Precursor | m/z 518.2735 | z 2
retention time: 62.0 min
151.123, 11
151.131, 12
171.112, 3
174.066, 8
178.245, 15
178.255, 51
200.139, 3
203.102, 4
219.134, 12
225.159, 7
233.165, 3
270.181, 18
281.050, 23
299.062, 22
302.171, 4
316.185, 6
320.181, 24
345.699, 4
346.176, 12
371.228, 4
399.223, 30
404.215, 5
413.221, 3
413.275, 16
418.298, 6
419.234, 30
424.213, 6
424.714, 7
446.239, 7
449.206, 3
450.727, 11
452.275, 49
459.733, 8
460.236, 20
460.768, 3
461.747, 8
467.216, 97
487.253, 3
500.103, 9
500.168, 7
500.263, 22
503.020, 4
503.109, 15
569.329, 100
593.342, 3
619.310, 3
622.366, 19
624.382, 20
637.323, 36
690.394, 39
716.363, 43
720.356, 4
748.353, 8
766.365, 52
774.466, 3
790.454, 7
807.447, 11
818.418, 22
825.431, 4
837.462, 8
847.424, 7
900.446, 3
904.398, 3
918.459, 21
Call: GIVEGLM[+15.9949]TTV
Posterior probability: 99%
Precursor error: +0.6 ppm; Cleavages seen: 7 of 9; Neutral mass: 1034.532 Da
Fragment annotation: 171.11 [b_2+]; 203.10 [int(TT)]; 219.13 [y_2+]; 270.18 [b_3+]; 302.17 [y_3-H2O+]; 320.18 [y_3+]; 371.23 [a_4+]; 399.22 [b_4+]; 449.21 [y_4-H2O+]; 467.22 [y_4+]; 569.33 [b_6+]; 619.31 [y_6-H2O+]; 637.32 [y_6+]; 716.36 [b_7+]; 748.35 [y_7-H2O+]; 766.37 [y_7+]; 847.42 [y_8-H2O+]; 900.45 [b_9-H2O+]; 918.46 [b_9+]

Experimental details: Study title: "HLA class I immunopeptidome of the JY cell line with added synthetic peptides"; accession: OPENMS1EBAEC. Taxon: Homo sapiens. Experimental condition: strain: JY cell line. Proteolytic digestion was not part of the sample preparation. Method used for fragmentation: CID.